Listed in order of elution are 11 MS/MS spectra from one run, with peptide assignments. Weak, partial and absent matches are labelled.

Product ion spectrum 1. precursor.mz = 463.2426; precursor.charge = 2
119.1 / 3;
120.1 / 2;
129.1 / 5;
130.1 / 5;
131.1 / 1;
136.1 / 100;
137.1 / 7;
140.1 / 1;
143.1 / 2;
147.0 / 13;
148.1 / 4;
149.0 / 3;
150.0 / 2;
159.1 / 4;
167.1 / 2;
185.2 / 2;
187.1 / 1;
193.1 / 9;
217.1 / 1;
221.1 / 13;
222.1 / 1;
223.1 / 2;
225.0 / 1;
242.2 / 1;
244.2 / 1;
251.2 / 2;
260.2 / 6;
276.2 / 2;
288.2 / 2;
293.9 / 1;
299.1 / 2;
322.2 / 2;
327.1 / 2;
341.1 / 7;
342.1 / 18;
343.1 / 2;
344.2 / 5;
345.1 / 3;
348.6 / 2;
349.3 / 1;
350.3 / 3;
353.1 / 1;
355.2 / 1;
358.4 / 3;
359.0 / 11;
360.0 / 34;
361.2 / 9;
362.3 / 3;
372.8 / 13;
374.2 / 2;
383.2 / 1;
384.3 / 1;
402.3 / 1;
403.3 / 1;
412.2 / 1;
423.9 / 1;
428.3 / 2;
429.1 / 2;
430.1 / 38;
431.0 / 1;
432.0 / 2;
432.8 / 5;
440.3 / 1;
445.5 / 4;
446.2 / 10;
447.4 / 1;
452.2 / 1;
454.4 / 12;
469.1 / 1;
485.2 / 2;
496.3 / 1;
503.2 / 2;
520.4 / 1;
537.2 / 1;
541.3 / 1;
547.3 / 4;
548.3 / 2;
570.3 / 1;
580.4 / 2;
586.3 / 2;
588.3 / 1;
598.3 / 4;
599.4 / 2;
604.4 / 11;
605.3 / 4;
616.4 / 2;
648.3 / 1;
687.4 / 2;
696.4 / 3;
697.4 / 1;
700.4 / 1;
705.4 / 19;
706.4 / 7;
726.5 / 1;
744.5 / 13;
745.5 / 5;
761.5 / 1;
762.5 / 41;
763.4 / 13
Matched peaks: 147.0 -> y1, 260.2 -> y2, 604.4 -> y5, 705.4 -> y6, 762.5 -> y7, 221.1 -> b2, 129.1 -> y1-H2O, 744.5 -> y7-H2O, 372.8 -> y7-H2O²⁺, 193.1 -> a2, 454.4 -> precursor-H2O²⁺, 159.1 -> Imm-W, 605.3 -> y5 13C, 706.4 -> y6 13C, 763.4 -> y7 13C
Plausible peptides:
  YGTGWTLK (99%)
Cleavages seen: 5 of 7
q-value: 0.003
Source protein: Peptidase C39-like domain-containing protein (Ccel_2796, B8I7M2)
Order not fixed by the main ion series: G4-T6

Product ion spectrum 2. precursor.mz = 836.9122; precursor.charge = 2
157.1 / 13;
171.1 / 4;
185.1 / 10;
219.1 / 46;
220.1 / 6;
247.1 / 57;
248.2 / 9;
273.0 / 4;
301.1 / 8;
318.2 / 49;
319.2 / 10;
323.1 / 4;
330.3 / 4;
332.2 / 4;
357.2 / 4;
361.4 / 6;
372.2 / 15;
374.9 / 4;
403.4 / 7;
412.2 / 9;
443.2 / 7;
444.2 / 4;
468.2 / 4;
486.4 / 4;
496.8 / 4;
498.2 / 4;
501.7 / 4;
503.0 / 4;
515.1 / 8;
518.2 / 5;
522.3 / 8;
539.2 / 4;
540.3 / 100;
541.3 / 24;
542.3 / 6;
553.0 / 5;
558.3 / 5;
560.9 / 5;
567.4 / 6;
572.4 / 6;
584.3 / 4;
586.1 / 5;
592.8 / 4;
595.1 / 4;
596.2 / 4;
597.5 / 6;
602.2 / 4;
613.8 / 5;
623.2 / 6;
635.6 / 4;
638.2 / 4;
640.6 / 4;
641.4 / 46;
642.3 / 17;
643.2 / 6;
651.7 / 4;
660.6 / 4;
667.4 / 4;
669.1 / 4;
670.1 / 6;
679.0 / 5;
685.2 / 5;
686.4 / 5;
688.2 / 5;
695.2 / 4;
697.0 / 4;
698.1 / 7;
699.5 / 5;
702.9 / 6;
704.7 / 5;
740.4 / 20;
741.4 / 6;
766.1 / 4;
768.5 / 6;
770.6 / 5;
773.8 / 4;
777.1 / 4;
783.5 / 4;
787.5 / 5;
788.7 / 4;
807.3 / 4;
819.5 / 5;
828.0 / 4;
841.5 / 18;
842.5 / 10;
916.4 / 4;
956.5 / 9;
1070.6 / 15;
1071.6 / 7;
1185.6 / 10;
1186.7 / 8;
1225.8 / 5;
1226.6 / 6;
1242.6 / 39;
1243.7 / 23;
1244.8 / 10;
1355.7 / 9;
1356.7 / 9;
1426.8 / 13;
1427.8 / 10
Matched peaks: -
Plausible peptides: unknown

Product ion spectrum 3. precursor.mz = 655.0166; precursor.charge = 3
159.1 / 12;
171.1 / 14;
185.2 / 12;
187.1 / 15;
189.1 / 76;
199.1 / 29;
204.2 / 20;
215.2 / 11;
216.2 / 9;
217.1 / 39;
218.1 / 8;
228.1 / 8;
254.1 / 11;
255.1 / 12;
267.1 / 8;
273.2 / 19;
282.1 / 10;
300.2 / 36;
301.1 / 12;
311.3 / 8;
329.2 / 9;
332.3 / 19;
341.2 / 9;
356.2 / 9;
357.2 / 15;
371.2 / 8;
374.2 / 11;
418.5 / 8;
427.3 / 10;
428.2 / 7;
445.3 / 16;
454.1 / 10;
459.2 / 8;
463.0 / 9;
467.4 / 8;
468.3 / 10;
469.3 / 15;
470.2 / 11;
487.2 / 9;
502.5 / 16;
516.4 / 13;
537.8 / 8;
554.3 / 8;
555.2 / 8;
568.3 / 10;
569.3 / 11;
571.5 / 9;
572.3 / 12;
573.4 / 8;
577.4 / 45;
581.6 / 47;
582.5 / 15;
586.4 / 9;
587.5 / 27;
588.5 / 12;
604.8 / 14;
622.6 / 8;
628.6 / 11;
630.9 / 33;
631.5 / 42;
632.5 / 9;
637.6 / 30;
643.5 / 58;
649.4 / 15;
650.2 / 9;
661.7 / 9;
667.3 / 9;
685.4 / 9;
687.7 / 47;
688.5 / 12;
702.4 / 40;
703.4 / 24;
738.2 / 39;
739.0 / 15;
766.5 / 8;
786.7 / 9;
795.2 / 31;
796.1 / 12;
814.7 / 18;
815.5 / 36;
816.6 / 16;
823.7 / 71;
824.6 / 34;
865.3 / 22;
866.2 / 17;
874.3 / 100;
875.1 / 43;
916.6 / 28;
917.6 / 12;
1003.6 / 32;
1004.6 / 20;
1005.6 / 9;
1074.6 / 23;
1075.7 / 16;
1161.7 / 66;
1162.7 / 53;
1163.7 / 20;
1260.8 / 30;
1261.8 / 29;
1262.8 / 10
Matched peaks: 204.2 -> y2, 332.3 -> y3, 445.3 -> y4, 516.4 -> y5, 587.5 -> y6, 702.4 -> y7, 815.5 -> y8, 916.6 -> y9, 1003.6 -> y10, 502.5 -> y10²⁺, 1074.6 -> y11, 537.8 -> y11²⁺, 1161.7 -> y12, 581.6 -> y12²⁺, 1260.8 -> y13, 630.9 -> y13²⁺, 687.7 -> y14²⁺, 738.2 -> y15²⁺, 795.2 -> y16²⁺, 823.7 -> y17²⁺, 874.3 -> y18²⁺, 217.1 -> b2, 631.5 -> b13²⁺, 187.1 -> y2-NH3, 427.3 -> y4-H2O, 300.2 -> b3-H2O, 357.2 -> b4-H2O, 189.1 -> a2, 572.3 -> b6-H2O or y12-H2O²⁺, 685.4 -> b7-H2O or y7-NH3, 649.4 -> precursor-H2O³⁺, 588.5 -> y6 13C, 917.6 -> y9 13C, 1004.6 -> y10 13C, 1075.7 -> y11 13C, 1162.7 -> y12 13C, 1261.8 -> y13 13C
Plausible peptides:
  DTTGNTLVSASTLDAALKGK (99%)
Cleavages seen: 17 of 19
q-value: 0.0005
Source protein: Large ribosomal subunit protein uL18 (rplR, B8I7Z5)
Order not fixed by the main ion series: D1-T2, G19-K20

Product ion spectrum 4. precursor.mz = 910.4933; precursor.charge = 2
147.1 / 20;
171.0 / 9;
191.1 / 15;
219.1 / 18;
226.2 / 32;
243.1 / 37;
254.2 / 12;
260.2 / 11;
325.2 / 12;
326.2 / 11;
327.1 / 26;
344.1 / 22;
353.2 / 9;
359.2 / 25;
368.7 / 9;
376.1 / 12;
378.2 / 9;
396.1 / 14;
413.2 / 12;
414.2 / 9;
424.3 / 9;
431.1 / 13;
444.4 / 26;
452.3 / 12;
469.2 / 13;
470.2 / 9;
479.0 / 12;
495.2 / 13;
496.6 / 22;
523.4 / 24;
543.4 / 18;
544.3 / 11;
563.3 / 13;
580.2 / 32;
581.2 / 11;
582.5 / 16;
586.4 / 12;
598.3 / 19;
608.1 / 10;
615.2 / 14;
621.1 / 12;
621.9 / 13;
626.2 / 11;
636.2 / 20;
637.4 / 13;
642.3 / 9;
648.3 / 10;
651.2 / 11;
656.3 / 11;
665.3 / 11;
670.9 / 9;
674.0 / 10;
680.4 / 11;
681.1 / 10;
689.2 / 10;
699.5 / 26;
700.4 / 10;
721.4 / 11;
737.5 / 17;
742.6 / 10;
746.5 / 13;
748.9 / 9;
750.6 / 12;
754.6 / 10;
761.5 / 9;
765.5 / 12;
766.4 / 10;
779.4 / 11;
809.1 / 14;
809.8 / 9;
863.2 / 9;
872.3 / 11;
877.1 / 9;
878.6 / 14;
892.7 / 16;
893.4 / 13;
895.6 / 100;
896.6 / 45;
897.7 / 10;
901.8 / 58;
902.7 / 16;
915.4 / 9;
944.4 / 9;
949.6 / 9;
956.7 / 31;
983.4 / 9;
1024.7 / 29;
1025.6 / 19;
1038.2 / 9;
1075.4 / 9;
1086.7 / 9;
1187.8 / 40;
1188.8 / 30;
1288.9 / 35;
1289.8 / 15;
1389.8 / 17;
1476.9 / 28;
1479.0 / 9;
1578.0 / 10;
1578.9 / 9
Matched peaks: 147.1 -> y1, 260.2 -> y2, 444.4 -> y4, 543.4 -> y5, 699.5 -> y7, 895.6 -> y9, 1024.7 -> y10, 1187.8 -> y11, 1288.9 -> y12, 1389.8 -> y13, 1476.9 -> y14, 1578.0 -> y15, 243.1 -> b2, 344.1 -> b3, 431.1 -> b4, 878.6 -> y9-NH3, 226.2 -> b2-NH3, 327.1 -> b3-NH3, 413.2 -> b4-H2O, 779.4 -> b7-NH3, 901.8 -> precursor-H2O²⁺, 700.4 -> y7 13C, 896.6 -> y9 13C, 1025.6 -> y10 13C, 1188.8 -> y11 13C, 1289.8 -> y12 13C, 1578.9 -> y15 13C
Plausible peptides:
  QNTSTTYEPVGVVAIIK (98%)
Cleavages seen: 12 of 16
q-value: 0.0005
Source protein: Uncharacterized protein (Ccel_2201, B8I4N9)
Order not fixed by the main ion series: Q1-N2, P9-V10, G11-V12, A14-I15

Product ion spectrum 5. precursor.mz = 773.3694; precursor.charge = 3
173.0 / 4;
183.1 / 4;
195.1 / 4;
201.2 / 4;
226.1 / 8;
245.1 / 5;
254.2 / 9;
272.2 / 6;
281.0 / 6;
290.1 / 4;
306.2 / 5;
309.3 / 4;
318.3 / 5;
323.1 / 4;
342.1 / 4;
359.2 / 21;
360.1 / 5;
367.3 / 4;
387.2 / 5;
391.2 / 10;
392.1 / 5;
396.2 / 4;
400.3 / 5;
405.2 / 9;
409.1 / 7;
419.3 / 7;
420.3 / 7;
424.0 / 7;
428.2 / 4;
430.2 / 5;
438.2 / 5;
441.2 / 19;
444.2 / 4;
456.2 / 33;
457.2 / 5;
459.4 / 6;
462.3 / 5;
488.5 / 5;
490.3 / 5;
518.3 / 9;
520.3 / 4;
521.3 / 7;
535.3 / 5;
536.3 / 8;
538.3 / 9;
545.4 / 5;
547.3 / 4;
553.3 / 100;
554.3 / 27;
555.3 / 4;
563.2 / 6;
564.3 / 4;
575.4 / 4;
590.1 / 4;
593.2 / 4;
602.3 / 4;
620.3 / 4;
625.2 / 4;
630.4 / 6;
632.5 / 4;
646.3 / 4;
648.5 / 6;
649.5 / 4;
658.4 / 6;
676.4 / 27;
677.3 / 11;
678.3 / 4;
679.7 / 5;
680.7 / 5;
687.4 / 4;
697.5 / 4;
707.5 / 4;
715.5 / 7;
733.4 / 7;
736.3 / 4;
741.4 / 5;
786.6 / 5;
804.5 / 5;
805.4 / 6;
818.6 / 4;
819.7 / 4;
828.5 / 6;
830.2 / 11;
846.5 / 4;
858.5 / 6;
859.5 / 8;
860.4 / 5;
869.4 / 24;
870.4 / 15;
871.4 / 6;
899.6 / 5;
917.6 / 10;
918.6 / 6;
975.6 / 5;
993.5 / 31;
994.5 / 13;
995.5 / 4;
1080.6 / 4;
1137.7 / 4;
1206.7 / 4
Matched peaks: 359.2 -> y3, 456.2 -> y4, 553.3 -> y5, 993.5 -> y10, 201.2 -> b2, 272.2 -> b3, 419.3 -> b4, 518.3 -> b5, 575.4 -> b6, 733.4 -> b8, 846.5 -> b9, 917.6 -> b10, 1080.6 -> b11, 1137.7 -> b12, 245.1 -> y2-NH3, 438.2 -> y4-H2O, 535.3 -> y5-H2O, 536.3 -> y5-NH3, 254.2 -> b3-H2O, 899.6 -> b10-H2O, 391.2 -> a4, 360.1 -> y3 13C, 457.2 -> y4 13C, 554.3 -> y5 13C, 918.6 -> b10 13C, 994.5 -> y10 13C
Plausible peptides:
  ISAFVGGTLAYGSTPDGGNPPPQD (99%)
Cleavages seen: 14 of 23
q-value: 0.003
Source protein: Cellulosome anchoring protein cohesin region (Ccel_0728, B8I7V0)
Order not fixed by the main ion series: I1-S2, G7-T8, S13-T14, P15-N19, P22-D24

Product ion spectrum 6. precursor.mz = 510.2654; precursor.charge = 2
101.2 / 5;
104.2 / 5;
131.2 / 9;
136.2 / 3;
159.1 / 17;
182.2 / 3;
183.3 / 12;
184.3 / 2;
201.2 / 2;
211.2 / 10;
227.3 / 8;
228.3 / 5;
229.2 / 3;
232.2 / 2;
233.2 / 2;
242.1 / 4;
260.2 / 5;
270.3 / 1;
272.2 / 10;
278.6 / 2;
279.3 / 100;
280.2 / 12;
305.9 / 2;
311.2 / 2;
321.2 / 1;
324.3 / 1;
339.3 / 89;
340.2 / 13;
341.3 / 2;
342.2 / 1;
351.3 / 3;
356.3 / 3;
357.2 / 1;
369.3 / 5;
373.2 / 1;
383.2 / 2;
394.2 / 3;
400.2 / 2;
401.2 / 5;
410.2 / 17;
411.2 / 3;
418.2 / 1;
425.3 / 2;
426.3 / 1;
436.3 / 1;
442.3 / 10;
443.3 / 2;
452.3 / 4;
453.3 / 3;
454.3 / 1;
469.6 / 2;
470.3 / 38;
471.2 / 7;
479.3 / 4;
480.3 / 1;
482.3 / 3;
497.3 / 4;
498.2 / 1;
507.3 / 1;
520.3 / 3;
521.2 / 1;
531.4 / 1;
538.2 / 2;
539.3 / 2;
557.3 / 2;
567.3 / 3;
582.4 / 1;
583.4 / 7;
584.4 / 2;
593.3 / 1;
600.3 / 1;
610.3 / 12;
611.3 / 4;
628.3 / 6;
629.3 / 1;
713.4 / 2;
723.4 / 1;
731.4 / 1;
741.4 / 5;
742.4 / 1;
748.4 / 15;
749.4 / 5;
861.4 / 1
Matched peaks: 182.2 -> y1, 279.3 -> y2, 410.2 -> y3, 538.2 -> y4, 748.4 -> y6, 159.1 -> b2, 272.2 -> b3, 369.3 -> b4, 482.3 -> b5, 610.3 -> b6, 741.4 -> b7, 520.3 -> y4-H2O, 351.3 -> b4-H2O, 131.2 -> a2, 104.2 -> Imm-M, 136.2 -> Imm-Y, 411.2 -> y3 13C, 611.3 -> b6 13C, 742.4 -> b7 13C, 749.4 -> y6 13C
Plausible peptides:
  SAIPIQMPY (99%)
Cleavages seen: 7 of 8
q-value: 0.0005
Source protein: Glucanase (Ccel_0732, B8I7V4)
Order not fixed by the main ion series: S1-A2

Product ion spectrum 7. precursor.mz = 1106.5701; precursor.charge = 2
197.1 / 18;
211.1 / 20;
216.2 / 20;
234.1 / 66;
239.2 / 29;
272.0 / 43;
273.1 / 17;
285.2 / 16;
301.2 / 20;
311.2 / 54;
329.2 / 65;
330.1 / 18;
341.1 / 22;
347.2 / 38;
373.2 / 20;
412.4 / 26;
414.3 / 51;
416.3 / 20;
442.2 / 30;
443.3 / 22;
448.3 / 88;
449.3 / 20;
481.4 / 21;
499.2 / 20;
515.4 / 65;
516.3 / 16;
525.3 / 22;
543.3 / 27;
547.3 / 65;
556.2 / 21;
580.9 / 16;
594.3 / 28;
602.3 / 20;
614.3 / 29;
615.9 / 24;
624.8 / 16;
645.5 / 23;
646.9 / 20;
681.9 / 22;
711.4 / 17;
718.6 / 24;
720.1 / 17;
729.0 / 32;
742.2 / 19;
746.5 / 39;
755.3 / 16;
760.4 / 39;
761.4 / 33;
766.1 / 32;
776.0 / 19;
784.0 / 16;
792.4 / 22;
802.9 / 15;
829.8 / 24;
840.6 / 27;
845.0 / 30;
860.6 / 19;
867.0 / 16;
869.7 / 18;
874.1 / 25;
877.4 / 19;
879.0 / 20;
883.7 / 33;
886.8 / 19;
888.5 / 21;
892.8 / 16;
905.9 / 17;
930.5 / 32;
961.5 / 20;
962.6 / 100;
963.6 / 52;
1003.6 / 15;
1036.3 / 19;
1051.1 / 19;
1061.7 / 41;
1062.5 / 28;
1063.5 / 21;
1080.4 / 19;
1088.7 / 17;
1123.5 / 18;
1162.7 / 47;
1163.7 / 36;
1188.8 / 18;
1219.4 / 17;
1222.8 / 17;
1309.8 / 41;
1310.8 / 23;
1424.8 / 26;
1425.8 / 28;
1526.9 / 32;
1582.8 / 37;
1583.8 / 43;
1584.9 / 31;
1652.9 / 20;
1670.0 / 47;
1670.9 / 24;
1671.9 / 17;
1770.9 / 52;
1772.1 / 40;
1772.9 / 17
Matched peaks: 234.1 -> y2, 347.2 -> y3, 448.3 -> y4, 547.3 -> y5, 760.4 -> y7, 962.6 -> y9, 1061.7 -> y10, 1162.7 -> y11, 1309.8 -> y12, 1424.8 -> y13, 1582.8 -> y15, 1670.0 -> y16, 1770.9 -> y17, 272.0 -> b3, 329.2 -> b4, 442.2 -> b5, 543.3 -> b6, 216.2 -> y2-H2O, 311.2 -> b4-H2O, 525.3 -> b6-H2O, 301.2 -> a4, 414.3 -> a5, 515.4 -> a6, 602.3 -> a7, 449.3 -> y4 13C, 963.6 -> y9 13C, 1062.5 -> y10 13C, 1163.7 -> y11 13C, 1310.8 -> y12 13C, 1425.8 -> y13 13C, 1583.8 -> y15 13C, 1670.9 -> y16 13C
Plausible peptides:
  GITGLTSGTDFTVSN[Deamidated]NVVTISK (70%)
  GITGLTSGTDFTVSNN[Deamidated]VVTISK (25%)
The doubt is over which residue is modified.
Source protein: Cellulosome anchoring protein cohesin region (Ccel_0728, B8I7V0)

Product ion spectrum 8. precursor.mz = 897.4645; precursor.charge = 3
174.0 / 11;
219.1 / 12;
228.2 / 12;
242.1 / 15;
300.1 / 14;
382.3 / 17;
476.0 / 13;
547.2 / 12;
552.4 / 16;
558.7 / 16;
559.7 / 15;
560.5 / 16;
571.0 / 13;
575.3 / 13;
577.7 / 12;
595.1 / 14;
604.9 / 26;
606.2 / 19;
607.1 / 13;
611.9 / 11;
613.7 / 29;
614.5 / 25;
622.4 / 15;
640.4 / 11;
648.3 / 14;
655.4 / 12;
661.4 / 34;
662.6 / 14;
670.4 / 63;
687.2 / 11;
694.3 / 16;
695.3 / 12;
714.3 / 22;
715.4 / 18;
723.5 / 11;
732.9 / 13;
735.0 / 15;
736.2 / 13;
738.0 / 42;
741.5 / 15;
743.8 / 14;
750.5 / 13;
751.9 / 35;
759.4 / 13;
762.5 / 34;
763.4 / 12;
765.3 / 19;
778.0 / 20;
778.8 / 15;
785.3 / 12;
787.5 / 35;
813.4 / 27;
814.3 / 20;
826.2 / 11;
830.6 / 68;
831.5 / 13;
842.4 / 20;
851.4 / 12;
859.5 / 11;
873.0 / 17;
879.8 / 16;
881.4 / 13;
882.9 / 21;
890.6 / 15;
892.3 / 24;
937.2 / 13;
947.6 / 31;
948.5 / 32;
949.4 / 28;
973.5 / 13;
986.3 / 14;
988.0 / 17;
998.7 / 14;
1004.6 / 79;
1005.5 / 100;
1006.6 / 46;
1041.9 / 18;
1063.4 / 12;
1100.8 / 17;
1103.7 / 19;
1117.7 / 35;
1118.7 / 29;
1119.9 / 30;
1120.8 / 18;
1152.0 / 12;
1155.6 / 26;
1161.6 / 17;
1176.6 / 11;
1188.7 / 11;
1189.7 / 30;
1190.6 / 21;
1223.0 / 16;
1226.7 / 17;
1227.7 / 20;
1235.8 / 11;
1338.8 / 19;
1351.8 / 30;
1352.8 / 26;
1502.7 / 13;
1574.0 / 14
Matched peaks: 560.5 -> y6, 661.4 -> y7, 762.5 -> y8, 890.6 -> y9, 947.6 -> y10, 1004.6 -> y11, 1117.7 -> y12, 1188.7 -> y13, 595.1 -> y13²⁺, 1351.8 -> y14, 732.9 -> y15²⁺, 714.3 -> b6, 813.4 -> b7, 1226.7 -> b11, 670.4 -> b12²⁺, 1502.7 -> b13, 751.9 -> b13²⁺, 787.5 -> b14²⁺, 662.6 -> y7 13C, 763.4 -> y8 13C, 1118.7 -> y12 13C, 1352.8 -> y14 13C
Plausible peptides:
  YNHEAVVLN[Deamidated]GQIYAIGGQTTGAATLK (80%)
  YNHEAVVLNGQ[Deamidated]IYAIGGQTTGAATLK (10%)
The doubt is over which residue is modified.
Source protein: Kelch repeat protein (Ccel_0108, B8I4E2)

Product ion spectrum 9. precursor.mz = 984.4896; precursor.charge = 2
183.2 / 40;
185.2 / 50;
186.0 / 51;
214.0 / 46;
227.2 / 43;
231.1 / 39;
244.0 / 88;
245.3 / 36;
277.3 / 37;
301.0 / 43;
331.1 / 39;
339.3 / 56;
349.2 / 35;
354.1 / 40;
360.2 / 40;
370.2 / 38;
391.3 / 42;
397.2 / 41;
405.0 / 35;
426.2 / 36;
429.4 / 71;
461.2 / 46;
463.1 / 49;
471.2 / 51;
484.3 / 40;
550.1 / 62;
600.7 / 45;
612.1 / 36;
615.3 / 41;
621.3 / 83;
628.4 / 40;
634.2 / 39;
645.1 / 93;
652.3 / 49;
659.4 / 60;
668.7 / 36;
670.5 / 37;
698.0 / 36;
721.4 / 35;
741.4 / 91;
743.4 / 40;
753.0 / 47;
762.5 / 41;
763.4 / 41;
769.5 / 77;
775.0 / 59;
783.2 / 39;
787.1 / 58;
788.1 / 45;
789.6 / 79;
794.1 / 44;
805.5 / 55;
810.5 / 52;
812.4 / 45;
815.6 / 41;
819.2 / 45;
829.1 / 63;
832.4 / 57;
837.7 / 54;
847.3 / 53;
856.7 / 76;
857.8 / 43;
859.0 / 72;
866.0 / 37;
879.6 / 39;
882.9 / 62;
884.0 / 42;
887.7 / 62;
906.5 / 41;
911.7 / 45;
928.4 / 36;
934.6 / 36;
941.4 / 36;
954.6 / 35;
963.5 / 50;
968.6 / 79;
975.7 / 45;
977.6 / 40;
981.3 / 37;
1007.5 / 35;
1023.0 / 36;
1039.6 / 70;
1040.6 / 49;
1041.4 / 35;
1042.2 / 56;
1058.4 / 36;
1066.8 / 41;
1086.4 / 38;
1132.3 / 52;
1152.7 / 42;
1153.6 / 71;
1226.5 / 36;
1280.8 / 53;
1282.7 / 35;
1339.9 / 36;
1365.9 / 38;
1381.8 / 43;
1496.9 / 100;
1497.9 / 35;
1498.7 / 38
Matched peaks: 349.2 -> y3, 621.3 -> y6, 968.6 -> y9, 1039.6 -> y10, 1152.7 -> y11, 1280.8 -> y12, 1381.8 -> y13, 1496.9 -> y14, 186.0 -> b3, 471.2 -> b6, 815.6 -> b9, 928.4 -> b10, 1086.4 -> b12, 1040.6 -> y10 13C, 1497.9 -> y14 13C
Plausible peptides:
  GAGADVDTQLASIFGNTTTK via the M+1 peak (99%)
Cleavages seen: 10 of 19
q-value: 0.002
Order not fixed by the main ion series: G1-G3, A4-V6, I13-F14, G15-T17, T18-K20

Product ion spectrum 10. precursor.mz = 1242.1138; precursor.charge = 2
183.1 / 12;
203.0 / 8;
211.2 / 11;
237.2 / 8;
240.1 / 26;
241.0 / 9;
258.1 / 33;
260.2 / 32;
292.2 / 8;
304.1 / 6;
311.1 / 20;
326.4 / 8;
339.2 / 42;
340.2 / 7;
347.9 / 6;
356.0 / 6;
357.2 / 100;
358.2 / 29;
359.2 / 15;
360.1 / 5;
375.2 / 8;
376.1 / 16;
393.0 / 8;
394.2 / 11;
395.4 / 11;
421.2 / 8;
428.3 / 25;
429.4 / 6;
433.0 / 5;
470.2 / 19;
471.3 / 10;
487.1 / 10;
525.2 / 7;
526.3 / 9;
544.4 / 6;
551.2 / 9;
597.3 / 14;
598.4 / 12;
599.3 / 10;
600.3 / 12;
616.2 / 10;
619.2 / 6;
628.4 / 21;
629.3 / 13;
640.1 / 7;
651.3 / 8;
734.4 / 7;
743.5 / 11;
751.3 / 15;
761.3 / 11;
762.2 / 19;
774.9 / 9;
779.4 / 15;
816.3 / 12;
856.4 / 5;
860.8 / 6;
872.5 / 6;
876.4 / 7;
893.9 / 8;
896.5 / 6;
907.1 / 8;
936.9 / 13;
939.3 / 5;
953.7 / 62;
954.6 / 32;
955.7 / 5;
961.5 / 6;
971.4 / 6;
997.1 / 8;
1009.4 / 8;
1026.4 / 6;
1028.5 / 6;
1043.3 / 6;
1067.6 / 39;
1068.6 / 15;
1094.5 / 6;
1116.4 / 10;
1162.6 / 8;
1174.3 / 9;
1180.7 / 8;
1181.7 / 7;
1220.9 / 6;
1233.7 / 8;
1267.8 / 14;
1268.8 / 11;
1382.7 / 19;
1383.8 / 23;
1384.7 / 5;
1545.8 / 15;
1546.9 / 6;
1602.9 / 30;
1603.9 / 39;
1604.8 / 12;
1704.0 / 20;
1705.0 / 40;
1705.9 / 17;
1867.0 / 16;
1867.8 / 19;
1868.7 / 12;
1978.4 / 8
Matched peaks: 260.2 -> y2, 428.3 -> y4, 628.4 -> y6, 743.5 -> y7, 856.4 -> y8, 953.7 -> y9, 1067.6 -> y10, 1180.7 -> y11, 1267.8 -> y12, 1382.7 -> y13, 1545.8 -> y14, 1602.9 -> y15, 1704.0 -> y16, 1867.0 -> y17, 258.1 -> b2, 616.2 -> b5, 779.4 -> b6, 240.1 -> b2-H2O, 470.2 -> b4-H2O, 761.3 -> b6-H2O, 762.2 -> b6-NH3, 751.3 -> a6, 339.2 -> b3-H2O or y3-H2O, 357.2 -> b3 or y3, 429.4 -> y4 13C, 954.6 -> y9 13C, 1068.6 -> y10 13C, 1181.7 -> y11 13C, 1268.8 -> y12 13C, 1546.9 -> y14 13C, 1867.8 -> y17 13C
Plausible peptides:
  EQVMQYTGYDSLNPIDSLAPIK via the M+1 peak (99%)
Cleavages seen: 15 of 21
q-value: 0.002
Source protein: Chitinase II (Ccel_2893, B8I887)
Order not fixed by the main ion series: E1-Q2, V3-Q5, S17-L18, A19-P20, I21-K22

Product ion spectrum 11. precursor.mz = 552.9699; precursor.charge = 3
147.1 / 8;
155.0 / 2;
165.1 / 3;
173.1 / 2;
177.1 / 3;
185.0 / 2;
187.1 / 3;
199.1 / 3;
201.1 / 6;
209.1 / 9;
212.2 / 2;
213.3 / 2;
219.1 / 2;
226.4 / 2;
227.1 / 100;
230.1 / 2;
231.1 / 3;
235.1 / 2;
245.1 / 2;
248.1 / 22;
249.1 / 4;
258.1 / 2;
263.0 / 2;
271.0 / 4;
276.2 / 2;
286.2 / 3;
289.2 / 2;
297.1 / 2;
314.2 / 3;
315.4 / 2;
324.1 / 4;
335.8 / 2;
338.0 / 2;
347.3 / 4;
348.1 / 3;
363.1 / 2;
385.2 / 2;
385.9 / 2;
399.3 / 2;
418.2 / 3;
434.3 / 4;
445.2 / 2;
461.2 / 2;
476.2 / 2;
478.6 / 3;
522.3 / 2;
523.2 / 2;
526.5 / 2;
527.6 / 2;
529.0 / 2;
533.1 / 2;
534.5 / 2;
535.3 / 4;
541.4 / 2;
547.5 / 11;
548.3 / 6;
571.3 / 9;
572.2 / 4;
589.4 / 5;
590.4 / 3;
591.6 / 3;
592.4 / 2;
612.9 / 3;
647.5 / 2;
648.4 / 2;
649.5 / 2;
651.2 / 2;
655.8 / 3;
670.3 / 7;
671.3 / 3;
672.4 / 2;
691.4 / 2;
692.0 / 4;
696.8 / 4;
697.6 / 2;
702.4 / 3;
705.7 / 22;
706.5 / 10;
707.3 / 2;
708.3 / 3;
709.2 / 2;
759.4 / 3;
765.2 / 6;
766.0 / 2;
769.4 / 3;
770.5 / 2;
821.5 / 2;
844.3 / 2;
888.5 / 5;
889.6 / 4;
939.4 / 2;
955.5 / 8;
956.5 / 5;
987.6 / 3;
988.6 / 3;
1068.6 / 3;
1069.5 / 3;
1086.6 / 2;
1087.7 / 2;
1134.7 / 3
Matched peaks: 147.1 -> y1, 248.1 -> y2, 363.1 -> y3, 434.3 -> y4, 571.3 -> y5, 670.3 -> y6, 769.4 -> y7, 955.5 -> y9, 655.8 -> y12²⁺, 347.3 -> b3, 589.4 -> b5, 702.4 -> b6, 759.4 -> b7, 888.5 -> b8, 987.6 -> b9, 1086.6 -> b10, 705.7 -> b13²⁺, 572.2 -> y5 13C, 590.4 -> b5 13C, 671.3 -> y6 13C, 956.5 -> y9 13C
Plausible peptides:
  KFAELLGEVVHADTK (99%)
Cleavages seen: 11 of 14
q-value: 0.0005
Source protein: Rubrerythrin (Ccel_0902, B8I8P1)
Order not fixed by the main ion series: K1-A3, E4-L5

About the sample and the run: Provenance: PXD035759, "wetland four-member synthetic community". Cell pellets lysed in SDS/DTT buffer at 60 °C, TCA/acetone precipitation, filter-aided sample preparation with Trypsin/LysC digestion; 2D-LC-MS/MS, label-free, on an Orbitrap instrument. Sample conditions: organism: Ruminiclostridium cellulolyticum + Desulfovibrio vulgaris + Methanospirillum hungatei + Methanosaeta concilii; strain: H10 + Hildenborough + JF-1 + GP6; material: cells (quad-culture cell pellet); medium: modified VM medium with 10 g/L cellulose. Protease: trypsin. Acquisition: HCD on LTQ Orbitrap Elite. MS2 resolution: low (0.5 m/z tolerance).